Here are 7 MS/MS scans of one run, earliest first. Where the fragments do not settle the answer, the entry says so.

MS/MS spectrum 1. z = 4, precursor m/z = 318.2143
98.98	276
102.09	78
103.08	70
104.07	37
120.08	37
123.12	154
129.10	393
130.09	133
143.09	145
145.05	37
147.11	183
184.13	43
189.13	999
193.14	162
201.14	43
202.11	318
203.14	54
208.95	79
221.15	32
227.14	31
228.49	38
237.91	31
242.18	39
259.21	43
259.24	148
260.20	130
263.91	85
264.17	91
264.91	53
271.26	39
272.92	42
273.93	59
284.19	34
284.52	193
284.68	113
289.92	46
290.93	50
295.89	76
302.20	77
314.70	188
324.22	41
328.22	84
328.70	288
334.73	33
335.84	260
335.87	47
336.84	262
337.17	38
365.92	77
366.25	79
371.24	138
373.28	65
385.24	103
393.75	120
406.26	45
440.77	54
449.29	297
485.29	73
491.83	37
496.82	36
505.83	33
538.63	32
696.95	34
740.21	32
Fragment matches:
129.10,y1-18
130.09,y1-17
147.11,y1
242.18,y2-18
260.20,y2
264.17,b4^2+
328.70,b5^2+
371.24,b3
373.28,y3
385.24,b6^2+
440.77,b7-17^2+
449.29,b7^2+
496.82,b8-18^2+
505.83,b8^2+
Ranking:
- RTLRELKILK (prob. 99%)
Monoisotopic mass: 1268.8292 Da
Taxon: Homo sapiens

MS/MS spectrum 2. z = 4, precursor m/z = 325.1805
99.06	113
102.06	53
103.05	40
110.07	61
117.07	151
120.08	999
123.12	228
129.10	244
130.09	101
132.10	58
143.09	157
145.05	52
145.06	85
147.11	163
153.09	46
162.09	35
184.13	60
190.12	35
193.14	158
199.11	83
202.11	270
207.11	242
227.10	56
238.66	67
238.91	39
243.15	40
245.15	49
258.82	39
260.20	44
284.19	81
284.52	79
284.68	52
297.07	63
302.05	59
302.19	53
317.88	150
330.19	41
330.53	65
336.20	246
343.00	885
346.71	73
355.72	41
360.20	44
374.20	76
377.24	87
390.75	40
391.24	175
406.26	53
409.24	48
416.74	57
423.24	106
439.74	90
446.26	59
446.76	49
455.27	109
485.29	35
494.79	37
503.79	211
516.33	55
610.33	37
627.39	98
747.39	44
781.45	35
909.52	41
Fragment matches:
102.06,imm(E)
110.07,imm(H)
117.07,a2
120.08,imm(F)
129.10,y1-18
130.09,y1-17
145.06,b2
147.11,y1
260.20,y2
336.20,y8^3+
390.75,y6^2+
446.26,y7-18^2+
455.27,y7^2+
494.79,y8-18^2+
503.79,y8^2+
610.33,int PENLR
747.39,int PENLRH
909.52,y7
Ranking:
- GSFPENLRHLK (prob. 99%)
Monoisotopic mass: 1296.6939 Da
Taxon: Homo sapiens

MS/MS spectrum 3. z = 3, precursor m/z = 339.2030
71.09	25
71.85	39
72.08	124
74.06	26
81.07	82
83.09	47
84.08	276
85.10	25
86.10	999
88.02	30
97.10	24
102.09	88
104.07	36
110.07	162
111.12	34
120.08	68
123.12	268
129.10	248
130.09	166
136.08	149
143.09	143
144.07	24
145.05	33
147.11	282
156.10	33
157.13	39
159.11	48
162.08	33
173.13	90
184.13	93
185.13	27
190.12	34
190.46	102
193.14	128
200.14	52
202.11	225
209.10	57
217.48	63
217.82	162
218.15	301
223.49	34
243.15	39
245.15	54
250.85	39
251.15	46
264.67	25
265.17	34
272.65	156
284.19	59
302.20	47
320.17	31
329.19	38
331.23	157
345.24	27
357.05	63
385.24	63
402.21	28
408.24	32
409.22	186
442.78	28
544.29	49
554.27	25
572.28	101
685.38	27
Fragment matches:
74.06,y1^2+
84.08,imm(K-17)
86.10,imm(L/I)
110.07,imm(H)
129.10,y1-18
130.09,y1-17
136.08,imm(Y)
147.11,y1
157.13,int IA-28
173.13,a2
185.13,int IA
200.14,y2-18
209.10,int HA
218.15,y2
251.15,int LH
320.17,b3-18
331.23,y3
408.24,y7^2+
409.22,b4
544.29,a5
554.27,b5-18
572.28,b5
685.38,b6
Ranking:
- SLHAYIIAK (prob. 99%)
Monoisotopic mass: 1014.5862 Da
Taxon: Homo sapiens

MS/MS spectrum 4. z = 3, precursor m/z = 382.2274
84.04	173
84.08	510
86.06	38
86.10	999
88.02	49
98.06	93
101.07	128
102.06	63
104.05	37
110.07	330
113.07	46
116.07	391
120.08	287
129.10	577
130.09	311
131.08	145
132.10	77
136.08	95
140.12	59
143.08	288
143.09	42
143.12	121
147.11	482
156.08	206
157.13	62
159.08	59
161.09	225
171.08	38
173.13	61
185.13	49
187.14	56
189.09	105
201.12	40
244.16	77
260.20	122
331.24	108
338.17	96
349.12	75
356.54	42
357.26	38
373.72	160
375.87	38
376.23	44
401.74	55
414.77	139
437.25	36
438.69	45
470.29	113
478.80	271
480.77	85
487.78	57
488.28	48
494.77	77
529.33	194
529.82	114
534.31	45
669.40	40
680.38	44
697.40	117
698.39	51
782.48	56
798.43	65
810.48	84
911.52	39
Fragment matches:
84.04,imm(Q-17)
84.08,imm(K-17)
86.10,imm(L/I)
101.07,imm(Q)
129.10,y1-18
130.09,y1-17
147.11,y1
161.09,a2
171.08,b2-18
189.09,b2
260.20,y2
331.24,y3
357.26,y6^2+
376.23,parent-18^3+
414.77,y7^2+
470.29,y8-17^2+
478.80,y8^2+
529.33,y9^2+
Ranking:
- STQDRLIALK (prob. 99%)
Monoisotopic mass: 1143.6612 Da
Taxon: Homo sapiens

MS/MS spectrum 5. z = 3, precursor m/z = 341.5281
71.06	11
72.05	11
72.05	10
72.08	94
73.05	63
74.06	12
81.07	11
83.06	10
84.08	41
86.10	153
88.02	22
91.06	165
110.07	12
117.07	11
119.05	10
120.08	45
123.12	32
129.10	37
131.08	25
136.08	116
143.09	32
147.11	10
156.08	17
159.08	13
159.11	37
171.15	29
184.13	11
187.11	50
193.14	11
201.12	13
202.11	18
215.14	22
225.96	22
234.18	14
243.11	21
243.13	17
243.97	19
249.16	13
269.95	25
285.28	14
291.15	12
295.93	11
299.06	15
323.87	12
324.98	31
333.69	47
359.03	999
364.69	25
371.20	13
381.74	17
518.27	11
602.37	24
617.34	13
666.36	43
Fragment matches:
72.08,imm(V)
74.06,y1^2+
84.08,imm(K-17)
120.08,imm(F)
129.10,y1-18
131.08,a2
147.11,y1
159.08,b2
333.69,y5^2+
602.37,y5-64
666.36,y5
Ranking:
- ASVVPFM(ox)KK (prob. 80%)

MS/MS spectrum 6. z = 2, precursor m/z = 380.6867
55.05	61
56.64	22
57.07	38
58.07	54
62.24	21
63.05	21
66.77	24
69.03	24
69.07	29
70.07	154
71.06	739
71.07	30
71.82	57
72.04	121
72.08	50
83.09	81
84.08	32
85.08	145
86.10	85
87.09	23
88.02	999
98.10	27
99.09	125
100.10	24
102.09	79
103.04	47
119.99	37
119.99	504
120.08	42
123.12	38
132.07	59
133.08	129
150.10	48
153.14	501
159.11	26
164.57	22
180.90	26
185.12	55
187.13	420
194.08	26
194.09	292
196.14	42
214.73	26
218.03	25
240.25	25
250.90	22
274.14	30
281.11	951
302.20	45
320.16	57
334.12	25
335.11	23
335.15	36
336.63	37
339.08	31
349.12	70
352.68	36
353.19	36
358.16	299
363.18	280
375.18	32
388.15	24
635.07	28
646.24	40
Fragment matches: nothing assigned
Ranking: not identified

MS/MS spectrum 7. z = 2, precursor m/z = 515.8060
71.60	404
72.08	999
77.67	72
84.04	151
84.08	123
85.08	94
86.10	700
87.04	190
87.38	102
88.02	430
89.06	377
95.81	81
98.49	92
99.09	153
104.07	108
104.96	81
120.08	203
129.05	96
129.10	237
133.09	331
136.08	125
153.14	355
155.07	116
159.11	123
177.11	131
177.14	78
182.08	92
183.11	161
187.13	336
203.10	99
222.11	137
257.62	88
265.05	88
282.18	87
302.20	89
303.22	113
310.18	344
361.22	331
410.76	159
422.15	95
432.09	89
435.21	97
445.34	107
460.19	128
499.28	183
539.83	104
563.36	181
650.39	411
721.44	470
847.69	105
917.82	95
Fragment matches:
72.08,imm(V)
84.04,a1
84.08,imm(K-17)
86.10,imm(L/I)
120.08,imm(F)
129.10,y1-18
183.11,a2
282.18,y4^2+
303.22,y2
310.18,b3
361.22,y6^2+
410.76,y7^2+
563.36,y4
650.39,y5
721.44,y6
Ranking:
- (pyro)-QVVASFLRK (prob. 95%)
Monoisotopic mass: 1029.5971 Da
Taxon: Homo sapiens

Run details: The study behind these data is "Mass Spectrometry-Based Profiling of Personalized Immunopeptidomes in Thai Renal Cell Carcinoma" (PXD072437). Biological source: Homo sapiens. The sample: material: kidney tumour tissue; clinical group: renal cell carcinoma; extract: HLA class I immunopeptides (W6/32 immunoprecipitation); fraction: 2. No protease step here; the peptides were measured undigested. The instrument used was Q Exactive HF.